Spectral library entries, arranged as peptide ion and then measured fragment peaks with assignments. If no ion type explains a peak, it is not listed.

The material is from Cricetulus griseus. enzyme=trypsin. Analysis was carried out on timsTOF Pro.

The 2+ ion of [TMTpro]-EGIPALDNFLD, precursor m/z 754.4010
120.082 485 imm(F)
375.205 35 internal-NFL
491.279 146 b2
511.250 87 internal-PALDN
576.366 202 a3
604.360 999 b3
701.414 57 b4
772.453 303 b5
885.544 102 b6
1000.558 117 b7
1114.610 54 b8
1261.673 91 b9
Match confidence: firm

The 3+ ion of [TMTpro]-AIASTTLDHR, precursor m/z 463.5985
110.072 999 imm(H)
175.120 293 y1
295.152 40 y2-NH3
305.215 52 cleaved tag
312.178 155 y2
348.256 122 a1
376.252 377 b1
410.179 24 y3-NH3
489.335 224 b2
540.289 47 y4
560.372 74 b3
629.392 29 b4-H2O
641.339 33 y5
742.377 26 y6
Match confidence: firm